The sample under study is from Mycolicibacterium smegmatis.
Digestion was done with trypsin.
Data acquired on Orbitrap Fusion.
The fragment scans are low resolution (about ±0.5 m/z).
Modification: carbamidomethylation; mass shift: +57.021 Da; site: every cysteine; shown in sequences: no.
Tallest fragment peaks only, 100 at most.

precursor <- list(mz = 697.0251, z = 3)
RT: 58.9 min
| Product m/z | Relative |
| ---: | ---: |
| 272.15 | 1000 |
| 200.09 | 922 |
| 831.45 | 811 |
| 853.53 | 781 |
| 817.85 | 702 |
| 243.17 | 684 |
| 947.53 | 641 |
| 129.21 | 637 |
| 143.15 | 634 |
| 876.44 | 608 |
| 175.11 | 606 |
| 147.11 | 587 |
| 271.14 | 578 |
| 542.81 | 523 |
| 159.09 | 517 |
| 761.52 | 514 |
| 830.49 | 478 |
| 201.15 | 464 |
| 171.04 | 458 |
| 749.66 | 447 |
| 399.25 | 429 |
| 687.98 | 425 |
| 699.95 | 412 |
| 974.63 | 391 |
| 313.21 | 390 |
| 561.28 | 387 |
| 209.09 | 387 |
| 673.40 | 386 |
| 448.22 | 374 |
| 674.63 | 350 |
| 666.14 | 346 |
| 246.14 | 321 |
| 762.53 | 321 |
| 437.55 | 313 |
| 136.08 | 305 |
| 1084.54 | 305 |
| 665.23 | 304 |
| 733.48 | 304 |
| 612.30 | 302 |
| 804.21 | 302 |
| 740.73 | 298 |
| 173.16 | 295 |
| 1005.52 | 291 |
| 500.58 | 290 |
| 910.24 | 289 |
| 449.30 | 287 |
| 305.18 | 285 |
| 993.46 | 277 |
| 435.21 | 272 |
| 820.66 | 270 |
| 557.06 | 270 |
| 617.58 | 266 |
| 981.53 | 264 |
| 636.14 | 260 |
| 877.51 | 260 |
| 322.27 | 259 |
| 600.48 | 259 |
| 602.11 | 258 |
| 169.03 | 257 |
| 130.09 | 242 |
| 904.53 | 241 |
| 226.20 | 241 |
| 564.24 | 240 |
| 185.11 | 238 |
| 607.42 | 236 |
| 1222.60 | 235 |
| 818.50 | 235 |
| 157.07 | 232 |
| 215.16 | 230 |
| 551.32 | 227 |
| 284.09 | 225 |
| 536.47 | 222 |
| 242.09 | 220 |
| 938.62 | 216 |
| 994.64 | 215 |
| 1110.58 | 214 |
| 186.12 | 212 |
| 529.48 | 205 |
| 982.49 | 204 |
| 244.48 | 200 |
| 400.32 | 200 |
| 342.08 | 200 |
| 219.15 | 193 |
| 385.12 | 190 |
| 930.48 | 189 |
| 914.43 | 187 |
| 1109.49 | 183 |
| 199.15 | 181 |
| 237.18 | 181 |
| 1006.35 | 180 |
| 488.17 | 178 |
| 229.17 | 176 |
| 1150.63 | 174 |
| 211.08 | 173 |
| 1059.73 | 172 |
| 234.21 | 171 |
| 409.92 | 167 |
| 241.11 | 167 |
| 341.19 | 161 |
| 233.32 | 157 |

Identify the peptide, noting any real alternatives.
AAGAIAHLNADHADSLLAMAR [99%]

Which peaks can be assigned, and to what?
ion	m/z
b3	200.09
y16^2+	853.53
y15^2+	817.85
y9	947.53
b2	143.15
y8	876.44
y1	175.11
b4	271.14
y10^2+	542.81
y7	761.52
y14^2+	749.66
y5	561.28
y20^3+	673.40
y4	448.22
y2	246.14
y7 iso1	762.53
y10	1084.54
b14^2+	665.23
b11	1005.52
y17^2+	910.24
y12^2+	636.14
y8 iso1	877.51
y11^2+	600.48
b13^2+	607.42
y1-18	157.07
y9-17	930.48
b11 iso1	1006.35
y2-17	229.17

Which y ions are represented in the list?
y1, y2, y4, y5, y7, y8, y9, y10, y11, y12, y14, y15, y16, y17 and y20.